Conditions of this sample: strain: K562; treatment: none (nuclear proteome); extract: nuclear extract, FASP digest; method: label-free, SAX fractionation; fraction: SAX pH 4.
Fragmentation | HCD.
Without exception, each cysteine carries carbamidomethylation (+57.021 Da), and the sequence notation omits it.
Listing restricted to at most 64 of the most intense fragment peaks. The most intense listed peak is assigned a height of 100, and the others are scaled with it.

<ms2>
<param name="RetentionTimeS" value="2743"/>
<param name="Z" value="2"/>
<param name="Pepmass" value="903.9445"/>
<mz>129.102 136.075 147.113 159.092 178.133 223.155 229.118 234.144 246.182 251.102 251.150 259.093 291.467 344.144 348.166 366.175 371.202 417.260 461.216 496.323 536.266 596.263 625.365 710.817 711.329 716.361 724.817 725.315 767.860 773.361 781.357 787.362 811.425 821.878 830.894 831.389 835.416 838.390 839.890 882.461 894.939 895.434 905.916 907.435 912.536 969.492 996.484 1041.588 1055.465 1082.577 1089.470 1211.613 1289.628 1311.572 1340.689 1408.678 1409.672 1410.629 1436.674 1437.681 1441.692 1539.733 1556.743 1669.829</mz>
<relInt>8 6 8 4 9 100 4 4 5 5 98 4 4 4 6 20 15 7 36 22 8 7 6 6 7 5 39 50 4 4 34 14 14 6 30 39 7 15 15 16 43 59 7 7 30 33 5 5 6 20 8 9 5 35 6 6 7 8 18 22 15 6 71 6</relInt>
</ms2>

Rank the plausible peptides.
HIDTEELSAGEEHLVK
Confidence in the match: 99%
Other possibilities: -

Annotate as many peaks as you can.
{"223.155": "a2", "251.150": "b2", "1556.743": "y14", "895.434": "prec-17^2", "725.315": "b6", "894.939": "prec-18^2", "724.817": "b13^2", "831.389": "b15^2+i", "1311.572": "b12", "781.357": "b14^2", "969.492": "y9", "830.894": "b15^2", "496.323": "y4", "366.175": "b3", "1082.577": "y10", "882.461": "y8", "838.390": "b7", "1441.692": "y13", "811.425": "y7", "1211.613": "y11", "147.113": "y1", "129.102": "y1-18", "596.263": "b5", "835.416": "y15^2", "1340.689": "y12", "821.878": "b15-18^2", "625.365": "y5", "1669.829": "y15", "1539.733": "y14-17", "348.166": "b3-18", "246.182": "y2", "229.118": "int(ID)", "259.093": "int(EE)"}

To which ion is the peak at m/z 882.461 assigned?
The peak at m/z 882.461 comes from y8, that is, the last 8 residues (AGEEHLVK), charge 1+.

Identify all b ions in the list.
b2, b3, b5, b6, b7, b12, b13, b14 and b15.